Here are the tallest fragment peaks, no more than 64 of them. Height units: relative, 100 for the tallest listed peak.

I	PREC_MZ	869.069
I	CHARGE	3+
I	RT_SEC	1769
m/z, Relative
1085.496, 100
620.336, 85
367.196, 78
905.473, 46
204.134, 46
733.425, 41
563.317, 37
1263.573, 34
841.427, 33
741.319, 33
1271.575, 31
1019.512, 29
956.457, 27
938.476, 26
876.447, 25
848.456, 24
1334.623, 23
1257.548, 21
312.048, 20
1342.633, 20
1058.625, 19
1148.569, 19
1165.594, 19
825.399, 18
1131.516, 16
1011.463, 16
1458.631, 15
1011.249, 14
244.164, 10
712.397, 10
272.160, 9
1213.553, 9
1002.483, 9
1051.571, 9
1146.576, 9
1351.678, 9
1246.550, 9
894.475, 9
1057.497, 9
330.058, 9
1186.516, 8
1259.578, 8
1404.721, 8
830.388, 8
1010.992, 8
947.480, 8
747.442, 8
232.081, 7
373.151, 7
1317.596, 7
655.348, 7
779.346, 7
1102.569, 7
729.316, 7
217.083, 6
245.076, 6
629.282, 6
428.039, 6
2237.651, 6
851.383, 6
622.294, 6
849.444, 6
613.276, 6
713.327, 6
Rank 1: DNGVRIWDEWADENGDLGPVYGK, probability 99%
PTMs: none | Theoretical neutral mass: 2604.1881 Da | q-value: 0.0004 | Protein match: Thymidylate synthase (thyA, Q9A6H0) | Position in protein: 90-112 | Observed mass: 2604.185 Da
Fragment annotation:
- 204.134: y2+
- 217.083: internal-DE-CO
- 245.076: internal-DE
- 367.196: y3+
- 373.151: internal-WAD
- 563.317: y5+
- 620.336: y6+
- 655.348: b6+
- 729.316: b12++
- 733.425: y7+
- 841.427: b7+
- 848.456: y8+
- 905.473: y9+
- 956.457: b8+
- 1002.483: y10-NH3+
- 1019.512: y10+
- 1057.497: a9+
- 1085.496: b9+
- 1131.516: y11-NH3+
- 1148.569: y11+
- 1246.550: y12-NH3+
- 1263.573: y12+
- 1271.575: b10+
- 1317.596: y13-NH3+
- 1334.623: y13+

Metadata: Organism of origin: Caulobacter vibrioides NA1000. Cells lysed by pressure disruption, TCA/acetone protein precipitation, Lys-C/trypsin digestion, SCX fractionation, Fe-IMAC phosphopeptide enrichment; nano-LC C18 reversed phase, Q Exactive data-dependent MS/MS, positive mode. The sample: strain: NA1000; material: cells; genotype: wild type; time: exponential phase; medium: PYE; extract: SCX fraction, IMAC phosphopeptide enrichment. Digestion enzyme: trypsin. Instrument: Q Exactive (fragmentation by HCD).